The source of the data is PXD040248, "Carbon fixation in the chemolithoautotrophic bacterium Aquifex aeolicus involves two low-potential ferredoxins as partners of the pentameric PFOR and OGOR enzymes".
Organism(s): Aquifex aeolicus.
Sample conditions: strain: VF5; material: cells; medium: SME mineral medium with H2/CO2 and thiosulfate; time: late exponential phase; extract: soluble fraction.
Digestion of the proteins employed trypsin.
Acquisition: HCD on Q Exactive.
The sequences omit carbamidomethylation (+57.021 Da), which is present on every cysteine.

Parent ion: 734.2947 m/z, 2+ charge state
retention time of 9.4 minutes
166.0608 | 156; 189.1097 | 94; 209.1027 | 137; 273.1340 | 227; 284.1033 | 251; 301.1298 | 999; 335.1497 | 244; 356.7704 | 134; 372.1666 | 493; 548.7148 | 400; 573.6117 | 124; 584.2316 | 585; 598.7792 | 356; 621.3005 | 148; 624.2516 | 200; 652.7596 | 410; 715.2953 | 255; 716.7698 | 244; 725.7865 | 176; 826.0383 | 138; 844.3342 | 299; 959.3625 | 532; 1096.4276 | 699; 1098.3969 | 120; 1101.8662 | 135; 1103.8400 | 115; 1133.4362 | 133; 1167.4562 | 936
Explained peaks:
mz,ion
335.1497,y2+ +CR
715.2953,y5+ +HNE
844.3342,y6+ +E
959.3625,y7+ +D
1096.4276,y8+ +H
548.7148,y8++
1167.4562,y9+ +A
584.2316,y9++
652.7596,y10++ +H
301.1298,b2+ +YH
372.1666,b3+ +A
624.2516,b5+ +HD
1133.4362,b9+
273.1340,a2+
725.7865,precursor-NH3++
209.1027,int. HA
Putative IDs:
1) YHAHDEHNECR | 99%
Chemical formula: C59H82N22O21S
Theoretical neutral mass: 1466.5746 Da
Precursor error: +0.2 ppm
Intensity explained: 77%
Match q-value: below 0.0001
Neutral mass: 1466.575 Da